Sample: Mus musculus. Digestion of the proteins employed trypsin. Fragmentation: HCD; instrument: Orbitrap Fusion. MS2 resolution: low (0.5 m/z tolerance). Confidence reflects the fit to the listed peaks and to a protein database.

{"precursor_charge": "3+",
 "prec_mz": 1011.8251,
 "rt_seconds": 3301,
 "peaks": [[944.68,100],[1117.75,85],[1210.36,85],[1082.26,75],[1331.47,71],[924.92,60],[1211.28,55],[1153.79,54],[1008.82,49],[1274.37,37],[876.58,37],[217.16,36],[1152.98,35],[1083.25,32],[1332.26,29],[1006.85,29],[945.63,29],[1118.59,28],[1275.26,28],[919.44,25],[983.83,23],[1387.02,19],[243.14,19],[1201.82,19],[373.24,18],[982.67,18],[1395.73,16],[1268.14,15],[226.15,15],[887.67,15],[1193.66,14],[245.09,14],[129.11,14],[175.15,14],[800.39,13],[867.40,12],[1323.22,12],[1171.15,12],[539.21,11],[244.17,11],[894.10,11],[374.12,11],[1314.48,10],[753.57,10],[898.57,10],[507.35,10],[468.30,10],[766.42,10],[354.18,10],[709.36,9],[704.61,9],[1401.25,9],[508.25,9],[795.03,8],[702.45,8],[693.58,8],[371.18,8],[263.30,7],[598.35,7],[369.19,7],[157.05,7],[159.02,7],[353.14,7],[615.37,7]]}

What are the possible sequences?
MIQNQNAAFQPNQYQMLGGPGGYPPRR [99%]

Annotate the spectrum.
- 175.15: y1 +R
- 263.30: y4++ +PPR
- 693.58: y13++
- 944.68: y17++
- 1008.82: y18++ +Q
- 1082.26: y19++ +F
- 1117.75: y20++ +A
- 1152.98: y21++ +A
- 1210.36: y22++ +N
- 1274.37: y23++ +Q
- 1331.47: y24++ +N
- 245.09: b2 +MI
- 373.24: b3 +Q
- 615.37: b5 +NQ
- 800.39: b7 +NA
- 157.05: y1-H2O
- 598.35: b5-NH3
- 217.16: a2
- 507.35: y4-H2O or y10++

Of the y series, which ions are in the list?
y1, y4, y13, y17, y18, y19, y20, y21, y22, y23 and y24.